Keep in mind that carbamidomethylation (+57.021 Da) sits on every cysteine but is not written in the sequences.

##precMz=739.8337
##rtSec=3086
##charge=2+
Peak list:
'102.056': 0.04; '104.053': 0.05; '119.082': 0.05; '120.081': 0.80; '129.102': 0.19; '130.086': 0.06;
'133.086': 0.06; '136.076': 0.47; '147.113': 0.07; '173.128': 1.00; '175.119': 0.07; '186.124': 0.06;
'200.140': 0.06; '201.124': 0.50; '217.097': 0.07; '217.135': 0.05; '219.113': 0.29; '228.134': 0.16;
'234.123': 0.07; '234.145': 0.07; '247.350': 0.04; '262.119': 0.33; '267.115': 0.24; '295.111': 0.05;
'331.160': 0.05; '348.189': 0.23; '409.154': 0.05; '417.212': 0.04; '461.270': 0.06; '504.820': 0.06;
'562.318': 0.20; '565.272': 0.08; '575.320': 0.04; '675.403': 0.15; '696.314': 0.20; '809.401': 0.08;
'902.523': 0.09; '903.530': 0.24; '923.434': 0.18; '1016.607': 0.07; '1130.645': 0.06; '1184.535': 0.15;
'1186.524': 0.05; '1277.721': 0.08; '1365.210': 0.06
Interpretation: YMNFNLMENFR (confident, 99%)
Mods: none | Molecular formula: C66H95N17O18S2 | Error: +3.1 ppm | Bond coverage: 7 of 10 | Taxon: Helicobacter pylori | Measured neutral mass: 1477.653 Da
Assigned peaks: 175.119 is y1, 565.272 is y4, 696.314 is y5, 809.401 is y6, 923.434 is y7, 295.111 is b2, 409.154 is b3, 267.115 is a2, 102.056 is imm. E, 104.053 is imm. M, 120.081 is imm. F, 136.076 is imm. Y
Probable second peptide in the scan: TVFNLNLITLNSK (2+), giving 147.113 is y1, 201.124 is b2, 234.145 is y2, 348.189 is b3, 461.270 is y4, 562.318 is y5, 575.320 is b5, 675.403 is y6

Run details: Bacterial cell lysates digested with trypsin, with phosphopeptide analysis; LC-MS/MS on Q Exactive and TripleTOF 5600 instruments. Sample details: organism: Helicobacter pylori. The proteins had been digested by trypsin.